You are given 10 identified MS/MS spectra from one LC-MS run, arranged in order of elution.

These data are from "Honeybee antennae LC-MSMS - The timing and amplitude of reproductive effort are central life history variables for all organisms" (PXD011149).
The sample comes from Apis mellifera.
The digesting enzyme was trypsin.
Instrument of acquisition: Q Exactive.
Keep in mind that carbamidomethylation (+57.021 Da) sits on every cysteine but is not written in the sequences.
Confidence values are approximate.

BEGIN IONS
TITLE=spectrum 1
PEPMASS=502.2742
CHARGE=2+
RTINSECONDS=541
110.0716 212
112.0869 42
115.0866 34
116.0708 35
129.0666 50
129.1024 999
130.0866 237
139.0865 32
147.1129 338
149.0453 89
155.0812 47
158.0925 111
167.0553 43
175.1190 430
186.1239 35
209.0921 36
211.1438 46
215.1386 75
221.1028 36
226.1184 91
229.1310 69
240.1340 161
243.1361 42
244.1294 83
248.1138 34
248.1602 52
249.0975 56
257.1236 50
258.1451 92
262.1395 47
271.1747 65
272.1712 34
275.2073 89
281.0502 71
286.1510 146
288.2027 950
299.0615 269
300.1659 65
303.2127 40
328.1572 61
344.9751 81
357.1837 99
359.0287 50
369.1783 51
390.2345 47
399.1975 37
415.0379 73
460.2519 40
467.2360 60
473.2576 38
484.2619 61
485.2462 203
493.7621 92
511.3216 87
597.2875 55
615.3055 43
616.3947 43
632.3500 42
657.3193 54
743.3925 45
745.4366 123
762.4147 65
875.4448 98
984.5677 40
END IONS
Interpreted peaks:
* 129.1024 = y1-H2O
* 130.0866 = y1-NH3
* 147.1129 = y1
* 226.1184 = b2-H2O
* 244.1294 = b2
* 248.1602 = y2
* 493.7621 = precursor-NH3++
* 657.3193 = b6
* 743.3925 = y7-NH3
* 875.4448 = y8
Peptide candidates: {"KDQGIDVTK": 0.99}

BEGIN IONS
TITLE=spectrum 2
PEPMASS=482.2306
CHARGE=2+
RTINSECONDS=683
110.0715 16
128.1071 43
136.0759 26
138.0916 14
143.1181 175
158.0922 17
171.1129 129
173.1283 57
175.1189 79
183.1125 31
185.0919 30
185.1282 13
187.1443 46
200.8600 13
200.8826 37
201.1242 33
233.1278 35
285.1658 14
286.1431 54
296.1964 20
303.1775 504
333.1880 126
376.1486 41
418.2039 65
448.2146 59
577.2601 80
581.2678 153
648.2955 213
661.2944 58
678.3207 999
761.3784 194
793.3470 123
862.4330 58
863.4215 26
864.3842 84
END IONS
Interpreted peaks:
* 136.0759 = immonium Y
* 143.1181 = a2
* 158.0922 = y1-NH3
* 171.1129 = b2
* 175.1189 = y1
* 285.1658 = y2-H2O
* 286.1431 = b3
* 303.1775 = y2
* 376.1486 = int. DPY
* 418.2039 = y3
* 581.2678 = y4
* 678.3207 = y5
* 793.3470 = y6
* 864.3842 = y7
Peptide candidates: {"VADPYDQR": 0.99}

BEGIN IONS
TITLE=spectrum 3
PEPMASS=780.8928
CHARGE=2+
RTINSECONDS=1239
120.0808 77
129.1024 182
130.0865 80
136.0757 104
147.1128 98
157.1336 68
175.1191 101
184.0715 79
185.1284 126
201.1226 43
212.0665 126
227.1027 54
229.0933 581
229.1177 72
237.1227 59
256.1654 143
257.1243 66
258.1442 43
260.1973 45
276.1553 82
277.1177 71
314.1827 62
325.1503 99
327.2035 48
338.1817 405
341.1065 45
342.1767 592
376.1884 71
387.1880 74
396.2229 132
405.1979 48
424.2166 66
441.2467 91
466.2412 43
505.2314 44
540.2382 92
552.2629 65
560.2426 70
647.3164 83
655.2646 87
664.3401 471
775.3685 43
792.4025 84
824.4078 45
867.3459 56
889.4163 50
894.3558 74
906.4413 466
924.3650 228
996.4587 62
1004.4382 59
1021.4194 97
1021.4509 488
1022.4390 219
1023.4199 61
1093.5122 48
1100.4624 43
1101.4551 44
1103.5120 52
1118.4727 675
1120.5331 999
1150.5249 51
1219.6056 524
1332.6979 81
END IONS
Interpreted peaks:
* 136.0757 = immonium Y
* 175.1191 = y1
* 212.0665 = b2-NH3
* 229.0933 = b2
* 314.1827 = a3
* 325.1503 = b3-NH3
* 327.2035 = int. NLV
* 342.1767 = b3
* 424.2166 = b4-NH3
* 441.2467 = b4
* 466.2412 = y3
* 552.2629 = y9-NH3++
* 647.3164 = y5-NH3
* 664.3401 = y5
* 775.3685 = y6-NH3
* 792.4025 = y6
* 889.4163 = y7-NH3
* 906.4413 = y7
* 1004.4382 = y8-NH3
* 1103.5120 = y9-NH3
* 1120.5331 = y9
* 1219.6056 = y10
* 1332.6979 = y11
Peptide candidates: {"NNLVVDNQPTYQR": 0.99}

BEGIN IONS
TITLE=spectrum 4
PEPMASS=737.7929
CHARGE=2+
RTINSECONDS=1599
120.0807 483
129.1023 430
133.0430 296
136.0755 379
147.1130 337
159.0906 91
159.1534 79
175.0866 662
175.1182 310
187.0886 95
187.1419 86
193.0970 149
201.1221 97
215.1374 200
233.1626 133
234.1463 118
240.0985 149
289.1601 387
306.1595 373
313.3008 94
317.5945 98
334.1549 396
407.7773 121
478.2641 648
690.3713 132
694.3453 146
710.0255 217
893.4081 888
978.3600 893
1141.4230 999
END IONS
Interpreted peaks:
* 120.0807 = immonium F
* 133.0430 = immonium C(cam)
* 136.0755 = immonium Y
* 159.0906 = immonium W
* 175.1182 = y1
* 289.1601 = y2
* 306.1595 = a2
* 334.1549 = b2
* 978.3600 = y9
* 1141.4230 = y10
Peptide candidates: {"FWYGGCEGNDNR": 0.90}

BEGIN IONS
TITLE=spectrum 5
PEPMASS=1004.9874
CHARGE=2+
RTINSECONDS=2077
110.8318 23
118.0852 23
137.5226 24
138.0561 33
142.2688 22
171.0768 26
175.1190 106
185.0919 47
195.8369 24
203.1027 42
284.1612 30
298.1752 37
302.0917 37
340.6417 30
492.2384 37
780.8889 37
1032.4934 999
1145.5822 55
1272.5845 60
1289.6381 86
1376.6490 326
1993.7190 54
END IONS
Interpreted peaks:
* 175.1190 = y1
* 185.0919 = b2-H2O
* 203.1027 = b2
* 298.1752 = b3-H2O
* 492.2384 = y4
* 1032.4934 = y9
* 1145.5822 = y10
* 1289.6381 = y12
* 1376.6490 = y13
Peptide candidates: {"TTLSTESGSIPNSIESTER": 0.90}

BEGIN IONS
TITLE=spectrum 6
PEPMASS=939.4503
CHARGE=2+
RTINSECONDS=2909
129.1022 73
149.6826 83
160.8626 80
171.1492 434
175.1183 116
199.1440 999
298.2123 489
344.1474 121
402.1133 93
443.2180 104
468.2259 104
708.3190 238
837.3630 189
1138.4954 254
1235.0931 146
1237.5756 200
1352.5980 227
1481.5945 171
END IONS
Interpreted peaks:
* 129.1022 = y1-H2O
* 171.1492 = a2
* 199.1440 = b2
* 298.2123 = b3
* 344.1474 = int. VED
* 443.2180 = int. VVED
* 708.3190 = y6
* 837.3630 = y7
* 1138.4954 = y10
* 1237.5756 = y11
* 1352.5980 = y12
Peptide candidates: {"VVVVEDVDSVECCGALK": 0.90}

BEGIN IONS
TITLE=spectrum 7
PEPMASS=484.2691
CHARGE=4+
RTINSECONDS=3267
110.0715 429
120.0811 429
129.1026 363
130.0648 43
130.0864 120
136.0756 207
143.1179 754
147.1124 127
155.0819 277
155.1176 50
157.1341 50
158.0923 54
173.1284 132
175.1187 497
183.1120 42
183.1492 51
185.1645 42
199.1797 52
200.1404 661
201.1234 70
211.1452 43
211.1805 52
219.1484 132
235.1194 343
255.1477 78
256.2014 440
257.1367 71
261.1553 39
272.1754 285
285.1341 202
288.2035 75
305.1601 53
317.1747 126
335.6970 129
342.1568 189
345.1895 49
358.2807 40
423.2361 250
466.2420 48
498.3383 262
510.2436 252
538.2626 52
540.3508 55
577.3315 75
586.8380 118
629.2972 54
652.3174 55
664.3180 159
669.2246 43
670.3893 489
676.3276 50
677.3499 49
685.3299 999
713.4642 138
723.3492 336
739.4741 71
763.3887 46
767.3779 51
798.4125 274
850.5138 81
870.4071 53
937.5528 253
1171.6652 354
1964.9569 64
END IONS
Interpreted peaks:
* 110.0715 = immonium H
* 120.0811 = immonium F
* 158.0923 = y1-NH3
* 175.1187 = y1
* 257.1367 = a2
* 285.1341 = b2
* 342.1568 = b3
* 510.2436 = b5
* 577.3315 = y10-H2O++
* 664.3180 = b7
* 713.4642 = y6
* 763.3887 = b8
* 850.5138 = y7
* 937.5528 = y8
* 1171.6652 = y10
Peptide candidates: {"HFGPAPGVPHSHTKPLVR": 0.99}

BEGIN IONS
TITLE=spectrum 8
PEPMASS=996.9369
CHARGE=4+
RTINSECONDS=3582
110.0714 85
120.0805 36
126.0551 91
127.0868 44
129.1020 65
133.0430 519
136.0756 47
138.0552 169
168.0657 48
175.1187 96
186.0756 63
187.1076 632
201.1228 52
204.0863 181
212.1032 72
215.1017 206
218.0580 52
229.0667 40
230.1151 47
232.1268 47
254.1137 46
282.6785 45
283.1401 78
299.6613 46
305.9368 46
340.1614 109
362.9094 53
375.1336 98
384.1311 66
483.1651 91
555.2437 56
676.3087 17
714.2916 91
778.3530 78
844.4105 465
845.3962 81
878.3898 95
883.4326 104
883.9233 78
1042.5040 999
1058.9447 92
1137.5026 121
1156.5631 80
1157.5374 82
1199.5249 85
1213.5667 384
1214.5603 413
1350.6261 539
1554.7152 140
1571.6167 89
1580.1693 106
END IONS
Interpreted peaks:
* 110.0714 = immonium H
* 120.0805 = immonium F
* 133.0430 = immonium C(cam)
* 175.1187 = y1
* 187.1076 = a2
* 201.1228 = int. SI
* 212.1032 = int. PN
* 215.1017 = b2
* 218.0580 = int. CG
* 283.1401 = int. PNA
* 340.1614 = int. GPNA
* 375.1336 = b3
* 714.2916 = b7
* 844.4105 = y7
* 1042.5040 = y9
* 1156.5631 = y10
* 1213.5667 = y11
* 1214.5603 = y11 M+1
* 1350.6261 = y12
* 1554.7152 = y14
Peptide candidates: {"DVCGPNAICSITDHATSCTCPLGFHGNPTPQQGCVR": 0.90}

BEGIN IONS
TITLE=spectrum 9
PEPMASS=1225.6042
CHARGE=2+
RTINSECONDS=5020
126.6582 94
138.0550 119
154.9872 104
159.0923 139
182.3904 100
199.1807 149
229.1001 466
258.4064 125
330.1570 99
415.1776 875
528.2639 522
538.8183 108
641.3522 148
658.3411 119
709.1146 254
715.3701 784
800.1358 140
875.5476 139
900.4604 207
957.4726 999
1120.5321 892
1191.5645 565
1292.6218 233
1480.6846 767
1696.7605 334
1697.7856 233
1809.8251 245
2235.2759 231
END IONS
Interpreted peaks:
* 159.0923 = immonium W
* 199.1807 = a2
* 229.1001 = int. PM
* 415.1776 = int. PMW
* 528.2639 = int. IPMW
* 641.3522 = b5
* 715.3701 = y6
* 900.4604 = y9
* 957.4726 = y10
* 1120.5321 = y11
* 1191.5645 = y12
* 1292.6218 = y13
* 1480.6846 = y15
* 1696.7605 = y17
Peptide candidates: {"IIPMWLSETSTAYGGGAPELSNR": 0.90}

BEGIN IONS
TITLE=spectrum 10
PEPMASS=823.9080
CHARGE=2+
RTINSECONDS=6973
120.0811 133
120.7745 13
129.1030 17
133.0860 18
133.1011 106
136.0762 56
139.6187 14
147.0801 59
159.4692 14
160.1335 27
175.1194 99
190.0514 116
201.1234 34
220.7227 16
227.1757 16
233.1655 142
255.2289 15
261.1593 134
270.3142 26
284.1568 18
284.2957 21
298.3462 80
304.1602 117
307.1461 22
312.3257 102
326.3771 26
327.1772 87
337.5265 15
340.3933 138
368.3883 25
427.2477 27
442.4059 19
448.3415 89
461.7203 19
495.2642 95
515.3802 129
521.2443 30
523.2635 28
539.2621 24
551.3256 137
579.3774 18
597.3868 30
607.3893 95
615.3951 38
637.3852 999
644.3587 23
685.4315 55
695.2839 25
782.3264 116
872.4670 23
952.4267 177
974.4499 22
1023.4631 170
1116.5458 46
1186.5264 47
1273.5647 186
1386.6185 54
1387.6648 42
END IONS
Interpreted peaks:
* 120.0811 = immonium F
* 136.0762 = immonium Y
* 175.1194 = y1
* 233.1655 = a2
* 261.1593 = b2
* 304.1602 = y2
* 695.2839 = y5
* 782.3264 = y6
* 952.4267 = y8
* 1023.4631 = y9
* 1186.5264 = y10
* 1273.5647 = y11
* 1386.6185 = y12
Peptide candidates: {"FLLSYAGISFEDER": 0.99}